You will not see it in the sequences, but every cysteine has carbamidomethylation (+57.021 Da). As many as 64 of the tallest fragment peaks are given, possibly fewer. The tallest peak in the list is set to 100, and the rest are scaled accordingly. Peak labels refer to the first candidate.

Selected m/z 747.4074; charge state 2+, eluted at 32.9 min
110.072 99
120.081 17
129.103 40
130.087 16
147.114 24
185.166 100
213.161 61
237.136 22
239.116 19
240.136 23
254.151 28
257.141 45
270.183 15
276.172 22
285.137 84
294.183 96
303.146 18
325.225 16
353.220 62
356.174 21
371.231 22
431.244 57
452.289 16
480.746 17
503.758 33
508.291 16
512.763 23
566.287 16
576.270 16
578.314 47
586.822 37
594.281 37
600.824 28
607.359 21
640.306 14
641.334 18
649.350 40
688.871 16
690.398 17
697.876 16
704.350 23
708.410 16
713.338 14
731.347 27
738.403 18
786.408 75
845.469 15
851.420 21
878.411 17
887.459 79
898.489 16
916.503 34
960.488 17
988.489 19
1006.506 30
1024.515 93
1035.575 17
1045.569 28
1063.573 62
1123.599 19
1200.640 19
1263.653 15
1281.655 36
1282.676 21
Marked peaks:
m/z 147.114: y1 +K
m/z 294.183: y2 +F
m/z 431.244: y3 +H
m/z 578.314: y4 +F
m/z 649.350: y5 +A
m/z 786.408: y6 +H
m/z 887.459: y7 +T
m/z 1024.515: y8 +H
m/z 512.763: y8(2+)
m/z 1123.599: y9 +V
m/z 1281.655: y11 +GT
m/z 641.334: y11(2+)
m/z 697.876: y12(2+) +L
m/z 213.161: b2 +VL
m/z 270.183: b3 +G
m/z 371.231: b4 +T
m/z 607.359: b6 +VH
m/z 708.410: b7 +T
m/z 845.469: b8 +H
m/z 916.503: b9 +A
m/z 1063.573: b10 +F
m/z 1200.640: b11 +H
m/z 600.824: b11(2+)
m/z 129.103: y1-H2O
m/z 130.087: y1-NH3
m/z 276.172: y2-H2O
m/z 1006.506: y8-H2O
m/z 503.758: y8-H2O(2+)
m/z 1263.653: y11-H2O
m/z 688.871: y12-H2O(2+)
m/z 353.220: b4-H2O
m/z 452.289: b5-H2O
m/z 690.398: b7-H2O
m/z 898.489: b9-H2O
m/z 1045.569: b10-H2O
m/z 185.166: a2
m/z 1035.575: a10
m/z 738.403: precursor-H2O(2+)
m/z 237.136: int. VH
m/z 239.116: int. HT
m/z 257.141: int. FH-CO
m/z 285.137: int. FH
m/z 356.174: int. HAF
m/z 110.072: imm(H)
m/z 120.081: imm(F)
Interpretation: VLGTVHTHAFHFK - confident, 99%
PTMs: none; Chemical formula: C71H104N20O16; Theoretical neutral mass: 1492.7939 Da; Error: +4.2 ppm; Bond coverage: 12 of 12; From protein: Amine oxidase [copper-containing] 2 (AOC2, O75106); Measured neutral mass: 1492.800 Da

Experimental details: The biological material was derived from Homo sapiens. Digest: trypsin. How were the ions fragmented? By HCD.